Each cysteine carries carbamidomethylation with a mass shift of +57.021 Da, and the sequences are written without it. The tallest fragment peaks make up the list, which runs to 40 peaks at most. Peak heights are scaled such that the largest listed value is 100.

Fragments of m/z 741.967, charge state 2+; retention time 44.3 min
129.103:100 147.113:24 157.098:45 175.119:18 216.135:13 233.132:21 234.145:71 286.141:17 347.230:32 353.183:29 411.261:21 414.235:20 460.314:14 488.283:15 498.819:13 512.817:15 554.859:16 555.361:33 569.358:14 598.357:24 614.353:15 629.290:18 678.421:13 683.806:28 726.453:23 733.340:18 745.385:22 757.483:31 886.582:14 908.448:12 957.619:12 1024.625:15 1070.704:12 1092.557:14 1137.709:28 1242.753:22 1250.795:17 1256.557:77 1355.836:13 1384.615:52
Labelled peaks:
y1+ +K: 147.113
y2+ +S: 234.145
y3+ +I: 347.230
y4+ +I: 460.314
y7+ +PTV: 757.483
b4+: 414.235
b6+ +LA: 598.357
b7+ +K: 726.453
y1-H2O+: 129.103
y2-H2O+: 216.135
internal LGN[Deamidated]: 286.141
internal PTVI: 411.261
Top hit: KLGN[Deamidated]LAKPTVIISK
How sure: 99%
Calculated monoisotopic mass: 1481.9181 Da; Matched intensity: 39%; Bonds covered: 7 of 13; Taxon: Homo sapiens; Neutral mass: 1481.919 Da; Order not fixed by the main ion series: K1-N4, L5-A6, P8-V10

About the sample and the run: The sample under study is from Homo sapiens. Sample conditions: clinical group: histologically normal; time: adult; material: spinal cord; extract: SDS-PAGE gel protein fractionation; method: gel fractionation, LTQ Orbitrap Elite; fraction: 21. The protein sample was treated with trypsin for digestion. MS2 fragmentation method: HCD.